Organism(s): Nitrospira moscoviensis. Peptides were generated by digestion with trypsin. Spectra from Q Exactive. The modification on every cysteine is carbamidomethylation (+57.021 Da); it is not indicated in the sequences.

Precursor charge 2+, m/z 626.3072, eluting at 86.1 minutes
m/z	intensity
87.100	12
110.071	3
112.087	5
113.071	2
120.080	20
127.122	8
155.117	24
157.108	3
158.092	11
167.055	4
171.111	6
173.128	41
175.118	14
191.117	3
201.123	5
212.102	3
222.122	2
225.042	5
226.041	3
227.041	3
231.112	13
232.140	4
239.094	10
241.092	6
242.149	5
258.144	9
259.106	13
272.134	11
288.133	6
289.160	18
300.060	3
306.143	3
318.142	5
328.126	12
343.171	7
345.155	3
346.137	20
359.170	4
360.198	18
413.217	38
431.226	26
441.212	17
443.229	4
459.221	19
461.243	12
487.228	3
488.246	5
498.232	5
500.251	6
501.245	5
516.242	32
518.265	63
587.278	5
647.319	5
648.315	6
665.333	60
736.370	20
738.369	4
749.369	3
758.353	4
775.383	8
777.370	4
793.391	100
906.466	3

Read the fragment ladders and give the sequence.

The precursor's neutral mass is 1250.600 Da, given m/z 626.3072 and charge 2+.

The y ladder begins at 19.018 (water plus a proton) and is read from the C-terminus:
y1 175.118: +156.100 = R
y2 232.140: +57.022 = G
y3 289.160: +57.020 = G
y4 360.198: +71.038 = A
y5 461.243: +101.045 = T
y6 518.265: +57.022 = G
y7 665.333: +147.068 = F
y8 736.370: +71.037 = A
y9 793.391: +57.021 = G
y10 906.466: +113.075 = L/I
From the last y ion up to MH+: 345.14 = a stretch of undetermined residues

Take a proton (1.007) as the start and read the b series from the N-terminus:
b2 259.106: +258.099 = perhaps E + E
b3 346.137: +87.031 = S
b4 459.221: +113.084 = L/I
b5 516.242: +57.021 = G
b6 587.278: +71.036 = A

So far the sequence reads <258.099>SLGAFGTAGGR, with masses in place of the unread parts. Mass does not tell L from I, so L stands for either.

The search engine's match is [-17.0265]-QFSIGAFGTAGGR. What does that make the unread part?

[-17.0265]-QF accounts for the 258.099 gap (calc. 258.100).
Whole peptide: calculated 1250.604 Da, measured 1250.600.

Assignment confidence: 0.99
Labelled peaks:
112.09 → Imm-R-17
120.08 → Imm-F
157.11 → y1-18
158.09 → y1-17
171.11 → internal IG
173.13 → internal SI-28
175.12 → y1
201.12 → internal SI
231.11 → a2
232.14 → y2
242.15 → internal IGA
258.14 → internal SIG
259.11 → b2
272.13 → y3-17
288.13 → internal FGT-18
289.16 → y3
306.14 → internal FGT
318.14 → a3
328.13 → b3-18
343.17 → y4-17
346.14 → b3
360.20 → y4
431.23 → a4
441.21 → b4-18
443.23 → y5-18
459.22 → b4
461.24 → y5
488.25 → y11-18(2+)
498.23 → b5-18
500.25 → y6-18
516.24 → b5
518.27 → y6
587.28 → b6
647.32 → y7-18
665.33 → y7
736.37 → y8
775.38 → y9-18
793.39 → y9
906.47 → y10